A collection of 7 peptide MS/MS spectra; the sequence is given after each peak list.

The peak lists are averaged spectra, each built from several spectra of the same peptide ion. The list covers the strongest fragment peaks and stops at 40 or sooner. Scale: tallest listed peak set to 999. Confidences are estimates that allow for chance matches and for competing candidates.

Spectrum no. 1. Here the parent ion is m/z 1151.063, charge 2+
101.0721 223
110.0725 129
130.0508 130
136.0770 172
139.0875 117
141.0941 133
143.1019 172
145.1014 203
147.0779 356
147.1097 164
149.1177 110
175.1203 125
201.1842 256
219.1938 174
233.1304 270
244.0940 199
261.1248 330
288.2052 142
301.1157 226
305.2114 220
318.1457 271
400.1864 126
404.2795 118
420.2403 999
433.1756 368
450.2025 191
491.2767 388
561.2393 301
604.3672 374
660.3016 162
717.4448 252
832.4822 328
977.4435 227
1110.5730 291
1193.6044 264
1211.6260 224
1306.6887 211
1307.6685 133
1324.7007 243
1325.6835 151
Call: [iTRAQ8plex]-N[Deamidated]ALIDYDTLPYGDQVGNQ
Confidence: very high
Alternatives: -
Chemical formula: C94[13C]7H153N24[15N]O36
Peak annotations:
- y1, 147.08
- y2, 261.12
- y3, 318.15
- y6, 660.30
- y9, 977.44
- b1, 420.24
- b2, 491.28
- b3, 604.37
- b4, 717.44
- b5, 832.48
- b7, 1110.57
- b8, 1211.63
- b9, 1324.70
- y1-NH3, 130.05
- y2-NH3, 244.09
- y3-NH3, 301.12
- y4-NH3, 400.19
- b8-H2O, 1193.60
- b9-H2O, 1306.69
- b9-NH3, 1307.67
- internal PYGD, 433.18
- internal PYGDQ, 561.24
- Imm-Q, 101.07
- Imm-Y, 136.08
- intact tag, 305.21
- b9 13C, 1325.68

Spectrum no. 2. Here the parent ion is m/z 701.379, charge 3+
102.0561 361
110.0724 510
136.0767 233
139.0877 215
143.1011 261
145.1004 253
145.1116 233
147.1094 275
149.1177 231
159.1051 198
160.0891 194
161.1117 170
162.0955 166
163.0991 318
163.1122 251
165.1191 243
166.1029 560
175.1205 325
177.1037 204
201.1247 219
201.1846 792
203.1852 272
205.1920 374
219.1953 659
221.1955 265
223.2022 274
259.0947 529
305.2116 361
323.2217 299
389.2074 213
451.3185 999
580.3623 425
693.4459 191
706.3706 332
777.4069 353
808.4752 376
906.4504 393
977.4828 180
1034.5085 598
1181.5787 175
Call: [iTRAQ8plex]-TEGNAEAGFLDLEK[iTRAQ8plex]
Confidence: very high
Alternatives: -
Chemical formula: C78[13C]14H148N22[15N]2O31
Peak annotations:
- y1, 451.32
- y2, 580.36
- y3, 693.45
- y4, 808.48
- b4, 706.37
- b5, 777.41
- b6, 906.45
- b7, 977.48
- b8, 1034.51
- b9, 1181.58
- Imm-E, 102.06
- intact tag, 305.21

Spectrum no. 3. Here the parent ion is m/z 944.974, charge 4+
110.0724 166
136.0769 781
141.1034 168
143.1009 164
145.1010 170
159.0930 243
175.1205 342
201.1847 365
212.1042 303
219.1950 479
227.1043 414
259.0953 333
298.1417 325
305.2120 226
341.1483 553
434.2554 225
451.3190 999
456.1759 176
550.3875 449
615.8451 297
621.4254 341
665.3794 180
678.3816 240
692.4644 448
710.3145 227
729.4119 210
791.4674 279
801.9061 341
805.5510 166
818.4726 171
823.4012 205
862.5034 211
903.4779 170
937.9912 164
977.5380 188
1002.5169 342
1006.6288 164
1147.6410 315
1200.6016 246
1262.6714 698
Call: [iTRAQ8plex]-RIEDGINQVQC[Carbamidomethyl]SVAEYPEAITYLLEQYDR
Confidence: high
Alternatives: -
Chemical formula: C158[13C]7H258N43[15N]O55S
Peak annotations:
- y1, 175.12
- y5, 710.31
- y6, 823.40
- y9, 1200.60
- b4, 818.47
- b8++, 615.85
- b9++, 665.38
- b10++, 729.41
- b14++, 937.99
- b15++, 1002.52
- internal PEA, 298.14
- Imm-Y, 136.08
- intact tag, 305.21

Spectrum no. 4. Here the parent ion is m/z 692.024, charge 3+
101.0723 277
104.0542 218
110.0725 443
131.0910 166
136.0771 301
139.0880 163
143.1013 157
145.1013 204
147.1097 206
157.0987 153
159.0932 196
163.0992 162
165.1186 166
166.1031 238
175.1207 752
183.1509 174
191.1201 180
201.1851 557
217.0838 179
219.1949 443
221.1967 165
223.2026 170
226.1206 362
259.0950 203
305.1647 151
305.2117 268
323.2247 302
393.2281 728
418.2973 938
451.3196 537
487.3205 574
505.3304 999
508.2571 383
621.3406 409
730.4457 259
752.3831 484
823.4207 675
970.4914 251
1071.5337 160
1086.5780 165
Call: [iTRAQ8plex]-LSPQGTDTFAMLDAFR
Confidence: very high
Alternatives: -
Chemical formula: C85[13C]7H144N23[15N]O28S
Peak annotations:
- y1, 175.12
- y3, 393.23
- y4, 508.26
- y5, 621.34
- y6, 752.38
- y7, 823.42
- y8, 970.49
- y9, 1071.53
- b1, 418.30
- b2, 505.33
- b4, 730.45
- y2-NH3, 305.16
- b2-H2O, 487.32
- b8-H2O, 1086.58
- internal TD, 217.08
- internal PQ, 226.12
- Imm-Q, 101.07
- Imm-M, 104.05
- intact tag, 305.21

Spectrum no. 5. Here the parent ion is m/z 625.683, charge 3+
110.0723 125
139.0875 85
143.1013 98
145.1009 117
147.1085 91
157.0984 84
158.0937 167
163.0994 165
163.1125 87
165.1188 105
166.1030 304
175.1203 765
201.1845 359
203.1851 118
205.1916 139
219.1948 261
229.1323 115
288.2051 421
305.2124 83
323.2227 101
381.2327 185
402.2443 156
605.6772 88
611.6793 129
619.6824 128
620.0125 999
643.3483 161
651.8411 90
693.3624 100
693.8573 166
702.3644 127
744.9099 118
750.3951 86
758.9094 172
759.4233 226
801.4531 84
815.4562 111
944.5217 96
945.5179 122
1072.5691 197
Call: [iTRAQ8plex]-REGRPSEGETLIAR
Confidence: very high
Alternatives: -
Chemical formula: C71[13C]7H135N26[15N]O26
Peak annotations:
- y1, 175.12
- y10, 1072.57
- y12++, 643.35
- b4++, 402.24
- b9++, 651.84
- b10++, 702.36
- b11++, 758.91
- b12++, 815.46
- y1-NH3, 158.09
- y2-NH3, 229.13
- b10-H2O++, 693.36
- b10-NH3++, 693.86
- b11-NH3++, 750.40
- p-H2O+++, 619.68
- p-NH3+++, 620.01
- intact tag, 305.21
- b11++ 13C, 759.42

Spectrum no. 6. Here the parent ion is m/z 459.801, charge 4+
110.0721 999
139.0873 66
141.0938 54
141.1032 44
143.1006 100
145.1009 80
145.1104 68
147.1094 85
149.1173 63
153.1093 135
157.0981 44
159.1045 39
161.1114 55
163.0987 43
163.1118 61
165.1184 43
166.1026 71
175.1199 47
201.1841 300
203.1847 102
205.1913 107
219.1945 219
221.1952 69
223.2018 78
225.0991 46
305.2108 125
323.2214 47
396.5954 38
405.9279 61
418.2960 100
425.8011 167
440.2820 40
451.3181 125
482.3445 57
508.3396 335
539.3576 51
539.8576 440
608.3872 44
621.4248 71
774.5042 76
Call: [iTRAQ8plex]-LK[iTRAQ8plex]LDHLGK[iTRAQ8plex]
Confidence: very high
Alternatives: -
Chemical formula: C63[13C]21H146N21[15N]3O20
Peak annotations:
- y1, 451.32
- y2, 508.34
- y3, 621.42
- b1, 418.30
- b2++, 425.80
- b3++, 482.34
- b4++, 539.86
- b5++, 608.39
- b5+++, 405.93
- Imm-H, 110.07
- intact tag, 305.21

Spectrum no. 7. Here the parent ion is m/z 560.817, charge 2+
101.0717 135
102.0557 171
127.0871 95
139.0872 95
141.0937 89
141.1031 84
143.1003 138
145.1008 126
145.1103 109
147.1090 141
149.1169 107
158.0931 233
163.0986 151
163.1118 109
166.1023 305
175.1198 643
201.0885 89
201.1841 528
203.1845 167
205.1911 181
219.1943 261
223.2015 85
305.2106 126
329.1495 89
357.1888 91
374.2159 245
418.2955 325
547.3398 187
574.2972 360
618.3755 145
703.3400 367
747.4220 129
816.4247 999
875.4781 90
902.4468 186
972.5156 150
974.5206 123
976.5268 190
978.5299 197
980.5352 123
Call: [iTRAQ8plex]-LEAEQAR
Confidence: very high
Alternatives: -
Chemical formula: C40[13C]7H81N14[15N]O16
Peak annotations:
- y1, 175.12
- y3, 374.22
- y5, 574.30
- y6, 703.34
- b1, 418.30
- b2, 547.34
- b3, 618.38
- b4, 747.42
- b5, 875.48
- y1-NH3, 158.09
- y3-NH3, 357.19
- internal AEQ, 329.15
- Imm-Q, 101.07
- Imm-E, 102.06
- intact tag, 305.21

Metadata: Biological source: Escherichia coli. Fragmentation technique: HCD.